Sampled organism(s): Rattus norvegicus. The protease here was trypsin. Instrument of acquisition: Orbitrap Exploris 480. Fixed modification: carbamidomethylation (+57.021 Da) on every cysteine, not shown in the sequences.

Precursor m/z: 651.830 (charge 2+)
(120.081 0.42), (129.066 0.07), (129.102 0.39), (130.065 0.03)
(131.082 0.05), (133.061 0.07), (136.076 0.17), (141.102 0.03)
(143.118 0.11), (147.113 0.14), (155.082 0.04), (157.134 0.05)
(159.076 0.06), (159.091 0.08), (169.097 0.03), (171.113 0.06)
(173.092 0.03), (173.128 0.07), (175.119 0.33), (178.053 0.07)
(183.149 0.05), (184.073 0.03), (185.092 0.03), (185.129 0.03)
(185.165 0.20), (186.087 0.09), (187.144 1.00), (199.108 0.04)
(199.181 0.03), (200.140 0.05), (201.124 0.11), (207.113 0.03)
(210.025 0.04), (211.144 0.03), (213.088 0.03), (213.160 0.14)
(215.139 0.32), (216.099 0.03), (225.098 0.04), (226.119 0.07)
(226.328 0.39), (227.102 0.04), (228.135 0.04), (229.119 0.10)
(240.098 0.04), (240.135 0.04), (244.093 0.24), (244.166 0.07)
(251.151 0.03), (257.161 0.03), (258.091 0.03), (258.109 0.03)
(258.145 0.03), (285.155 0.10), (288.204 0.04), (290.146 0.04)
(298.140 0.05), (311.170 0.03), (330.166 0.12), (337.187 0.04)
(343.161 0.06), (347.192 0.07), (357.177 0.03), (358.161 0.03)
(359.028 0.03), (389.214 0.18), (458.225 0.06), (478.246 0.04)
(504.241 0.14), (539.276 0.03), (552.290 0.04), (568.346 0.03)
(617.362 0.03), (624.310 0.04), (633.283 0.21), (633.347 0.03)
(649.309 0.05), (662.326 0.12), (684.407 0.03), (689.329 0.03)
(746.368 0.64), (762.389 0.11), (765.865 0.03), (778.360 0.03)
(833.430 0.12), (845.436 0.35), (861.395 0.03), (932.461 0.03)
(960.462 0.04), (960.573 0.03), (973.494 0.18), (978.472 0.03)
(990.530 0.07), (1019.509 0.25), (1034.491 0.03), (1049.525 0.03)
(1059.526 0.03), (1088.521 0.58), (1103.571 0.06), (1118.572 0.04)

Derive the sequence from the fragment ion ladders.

Precursor m/z 651.830 at 2+ works out to 1301.645 Da neutral mass.

The y ladder begins at 19.018 (water plus a proton) and is read from the C-terminus:
y1 175.119: +156.101 = R
y2 290.146: +115.027 = D
y3 389.214: +99.068 = V
y4 504.241: +115.027 = D
y5 633.283: +129.042 = E
y6 746.368: +113.085 = L/I
y7 845.436: +99.068 = V
y8 973.494: +128.058 = Q
y9 1088.521: +115.027 = D
From the last y ion up to MH+: 214.13 = tentatively L/I + T, order unknown

b ladder, starting at 1.007 for a proton, read from the N-terminus:
b2 215.139: +214.132 = tentatively L/I + T, order unknown
b3 330.166: +115.027 = D
b4 458.225: +128.059 = Q

Combined: <214.132>DQVLEDVDR. These steps give only the mass of each gap. L is written for L/I.

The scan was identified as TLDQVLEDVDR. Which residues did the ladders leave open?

The gap of 214.132 is TL, calculated 214.132.
Its calculated mass is 1301.646 Da, and the precursor gives 1301.645.

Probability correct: 99%
Peaks accounted for: 175.119 y1 +R, 290.146 y2 +D, 389.214 y3 +V, 504.241 y4 +D, 633.283 y5 +E, 746.368 y6 +L, 845.436 y7 +V, 973.494 y8 +Q, 1088.521 y9 +D, 215.139 b2 +TL, 330.166 b3 +D, 458.225 b4 +Q, 478.246 y8-H2O++, 187.144 a2, 185.165 int. VL-CO, 200.140 int. QV-CO, 201.124 int. LD-CO, 213.160 int. VL, 216.099 int. DQ-CO, 228.135 int. QV, 229.119 int. LD, 244.093 int. DQ, 343.161 int. DQV, 357.177 int. LDQ, 358.161 int. LED
Probable second peptide in the scan: NAVWALSNLCR (2+), giving 186.087 b2, 285.155 b3, 649.309 y5, 762.389 y6, 833.430 y7, 1019.509 y8, 1118.572 y9